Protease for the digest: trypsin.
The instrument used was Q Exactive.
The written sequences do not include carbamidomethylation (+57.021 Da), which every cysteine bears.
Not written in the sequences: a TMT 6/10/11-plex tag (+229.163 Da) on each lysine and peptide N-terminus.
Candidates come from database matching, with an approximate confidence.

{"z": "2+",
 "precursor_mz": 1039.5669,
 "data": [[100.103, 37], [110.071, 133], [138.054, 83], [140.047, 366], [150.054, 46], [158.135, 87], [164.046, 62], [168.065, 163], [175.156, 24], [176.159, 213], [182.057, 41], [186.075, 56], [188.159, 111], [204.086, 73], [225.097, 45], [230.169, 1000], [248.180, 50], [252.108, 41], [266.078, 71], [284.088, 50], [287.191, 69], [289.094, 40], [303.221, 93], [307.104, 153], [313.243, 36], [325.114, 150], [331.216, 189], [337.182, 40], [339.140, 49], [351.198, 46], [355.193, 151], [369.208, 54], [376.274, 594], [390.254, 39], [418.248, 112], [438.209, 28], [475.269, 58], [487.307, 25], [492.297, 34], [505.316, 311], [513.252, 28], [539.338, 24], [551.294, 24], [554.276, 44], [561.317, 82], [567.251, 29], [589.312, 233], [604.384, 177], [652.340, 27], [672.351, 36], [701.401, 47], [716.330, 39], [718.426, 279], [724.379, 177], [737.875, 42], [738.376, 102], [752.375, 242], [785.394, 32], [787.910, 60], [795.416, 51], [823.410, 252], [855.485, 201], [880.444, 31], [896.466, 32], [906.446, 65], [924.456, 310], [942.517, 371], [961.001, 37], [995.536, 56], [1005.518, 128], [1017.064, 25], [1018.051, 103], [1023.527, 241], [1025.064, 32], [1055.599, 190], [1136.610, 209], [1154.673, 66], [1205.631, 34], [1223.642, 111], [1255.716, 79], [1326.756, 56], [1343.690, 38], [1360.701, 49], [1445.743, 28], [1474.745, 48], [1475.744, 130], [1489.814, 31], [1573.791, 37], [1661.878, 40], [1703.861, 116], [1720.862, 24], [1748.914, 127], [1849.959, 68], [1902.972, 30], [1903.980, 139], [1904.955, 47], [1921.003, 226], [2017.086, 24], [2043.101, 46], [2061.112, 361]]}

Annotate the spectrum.
376.27: y1
505.32: y2
604.38: y3
718.43: y4
855.49: y5
942.52: y6
1055.60: y7
1154.67: y8
1255.72: y9
1326.76: y10
1489.81: y11
331.22: b1
418.25: b2
475.27: b3
589.31: b4
752.38: b5
823.41: b6
924.46: b7
1023.53: b8
1136.61: b9
1223.64: b10
1360.70: b11
1474.75: b12
737.88: b12^2
487.31: y2-H2O
701.40: y4-NH3
906.45: b7-H2O
1005.52: b8-H2O
1205.63: b10-H2O
303.22: a1
390.25: a2
561.32: a4
724.38: a5
795.42: a6
896.47: a7
995.54: a8
225.10: SH internal
252.11: HN internal
339.14: SHN internal
438.21: SHNV internal
110.07: Imm-H
230.17: whole tag

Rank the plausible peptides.
1) TSGNYATVISHNVEK: almost certain, 99%